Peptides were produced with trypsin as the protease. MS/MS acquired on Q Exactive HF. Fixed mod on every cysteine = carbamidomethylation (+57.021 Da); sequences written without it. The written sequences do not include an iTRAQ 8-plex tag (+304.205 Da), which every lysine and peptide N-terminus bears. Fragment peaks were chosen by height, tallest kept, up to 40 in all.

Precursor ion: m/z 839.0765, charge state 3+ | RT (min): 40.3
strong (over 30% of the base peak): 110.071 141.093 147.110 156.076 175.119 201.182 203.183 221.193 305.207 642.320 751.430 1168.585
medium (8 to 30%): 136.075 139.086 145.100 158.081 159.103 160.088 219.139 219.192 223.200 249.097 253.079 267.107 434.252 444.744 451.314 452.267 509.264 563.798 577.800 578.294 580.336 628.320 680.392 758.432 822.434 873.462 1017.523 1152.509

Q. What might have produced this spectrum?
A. EVFAHEHEPM(+15.99)DDLEEIVR 99%

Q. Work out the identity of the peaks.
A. imm. H at 110.071, y1+ at 175.119, b4+ at 751.430, b8++ at 642.320, b7++ at 577.800, b1+ at 434.252, b6+ at 1017.523, y5-NH3+ at 628.320, y6+ at 758.432, b6++ at 509.264, b5++ at 444.744, b3+ at 680.392, y7+ at 873.462

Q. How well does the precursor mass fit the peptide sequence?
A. We calculate m/z 839.0741, so the error is +2.9 ppm.